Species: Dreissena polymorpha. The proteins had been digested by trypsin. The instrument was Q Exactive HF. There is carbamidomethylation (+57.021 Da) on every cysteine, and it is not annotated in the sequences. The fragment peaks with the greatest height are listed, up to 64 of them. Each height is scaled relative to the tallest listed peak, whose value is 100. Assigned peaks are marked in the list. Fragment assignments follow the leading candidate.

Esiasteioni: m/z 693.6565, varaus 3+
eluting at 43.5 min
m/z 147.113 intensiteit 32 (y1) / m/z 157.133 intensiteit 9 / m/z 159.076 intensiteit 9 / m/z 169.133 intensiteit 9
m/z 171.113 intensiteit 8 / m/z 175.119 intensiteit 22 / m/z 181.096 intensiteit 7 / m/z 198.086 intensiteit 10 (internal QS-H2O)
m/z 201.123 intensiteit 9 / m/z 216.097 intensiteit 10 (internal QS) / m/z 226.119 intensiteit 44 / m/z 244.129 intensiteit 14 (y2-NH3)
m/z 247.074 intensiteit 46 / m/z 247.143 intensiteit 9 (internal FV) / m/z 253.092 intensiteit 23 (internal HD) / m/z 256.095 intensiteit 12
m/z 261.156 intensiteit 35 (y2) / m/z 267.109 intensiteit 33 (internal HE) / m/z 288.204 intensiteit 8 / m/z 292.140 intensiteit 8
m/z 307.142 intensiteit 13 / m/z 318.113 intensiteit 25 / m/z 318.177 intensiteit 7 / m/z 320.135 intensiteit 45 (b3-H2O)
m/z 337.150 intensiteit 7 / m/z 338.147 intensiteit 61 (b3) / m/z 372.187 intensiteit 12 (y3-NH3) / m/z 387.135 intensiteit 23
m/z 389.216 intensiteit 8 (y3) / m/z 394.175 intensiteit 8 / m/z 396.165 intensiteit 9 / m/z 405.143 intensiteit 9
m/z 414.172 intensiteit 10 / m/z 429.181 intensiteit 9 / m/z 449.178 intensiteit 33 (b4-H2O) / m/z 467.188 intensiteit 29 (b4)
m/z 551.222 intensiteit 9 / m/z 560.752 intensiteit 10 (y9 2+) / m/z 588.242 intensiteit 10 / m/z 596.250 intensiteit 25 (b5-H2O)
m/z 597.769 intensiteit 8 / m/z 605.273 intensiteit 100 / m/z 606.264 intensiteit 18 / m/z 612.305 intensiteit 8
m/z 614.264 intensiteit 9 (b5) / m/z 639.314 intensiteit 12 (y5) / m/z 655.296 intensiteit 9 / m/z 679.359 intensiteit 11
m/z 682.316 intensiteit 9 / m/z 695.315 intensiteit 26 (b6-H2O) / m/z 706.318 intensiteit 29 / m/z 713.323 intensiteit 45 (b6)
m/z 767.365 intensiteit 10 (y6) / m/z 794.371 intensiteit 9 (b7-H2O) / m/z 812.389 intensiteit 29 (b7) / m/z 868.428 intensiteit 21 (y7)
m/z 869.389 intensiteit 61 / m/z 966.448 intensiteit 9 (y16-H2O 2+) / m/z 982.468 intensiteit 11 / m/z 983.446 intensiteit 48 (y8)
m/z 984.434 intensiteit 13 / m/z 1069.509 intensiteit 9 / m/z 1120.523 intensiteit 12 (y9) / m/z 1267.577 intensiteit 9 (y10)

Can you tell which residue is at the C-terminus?
K, that is, lysine.

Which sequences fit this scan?
EAHEFVVFHDTQSYQNK, probability 0.99

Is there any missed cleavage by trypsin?
None were missed.

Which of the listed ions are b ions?
b3, b4, b5, b6 and b7.

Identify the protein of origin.
MACPF domain-containing protein (DPMN_076564, A0A9D3YNB1), residues 81 to 97.

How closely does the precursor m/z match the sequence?
Using the theoretical m/z of 693.6571, one obtains an error of -0.8 ppm.